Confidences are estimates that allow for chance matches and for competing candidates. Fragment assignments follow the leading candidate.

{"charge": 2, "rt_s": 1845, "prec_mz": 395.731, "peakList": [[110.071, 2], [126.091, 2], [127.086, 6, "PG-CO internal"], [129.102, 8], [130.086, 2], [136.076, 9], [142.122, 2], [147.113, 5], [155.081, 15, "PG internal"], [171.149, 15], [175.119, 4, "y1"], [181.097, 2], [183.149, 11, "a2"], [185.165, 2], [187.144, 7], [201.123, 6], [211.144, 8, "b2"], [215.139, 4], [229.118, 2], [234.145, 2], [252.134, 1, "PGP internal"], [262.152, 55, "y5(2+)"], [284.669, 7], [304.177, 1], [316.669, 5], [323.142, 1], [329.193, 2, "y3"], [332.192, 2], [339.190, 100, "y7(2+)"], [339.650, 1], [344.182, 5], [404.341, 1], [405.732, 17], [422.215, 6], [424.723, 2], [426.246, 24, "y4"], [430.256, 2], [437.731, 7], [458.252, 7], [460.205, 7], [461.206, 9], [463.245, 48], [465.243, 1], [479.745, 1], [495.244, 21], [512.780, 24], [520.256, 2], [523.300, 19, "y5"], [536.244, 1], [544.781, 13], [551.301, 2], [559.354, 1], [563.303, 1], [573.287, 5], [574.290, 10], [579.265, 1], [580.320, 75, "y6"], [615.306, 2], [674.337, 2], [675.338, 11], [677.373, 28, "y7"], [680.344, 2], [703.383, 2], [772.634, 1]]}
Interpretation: LPGPPGPR
Confidence in the match: highly likely, 90%
Competing matches: IPGPPGPR, less likely, 10%
The I/L forms fit the peaks equally well.
Molecular formula: C36H59N11O9
Theoretical neutral mass: 789.4497 Da
Share of listed intensity explained: 53%
Bonds covered: 6 of 7
Neutral mass: 789.447 Da

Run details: The analysed material came from Homo sapiens. MS2 fragmentation method: HCD.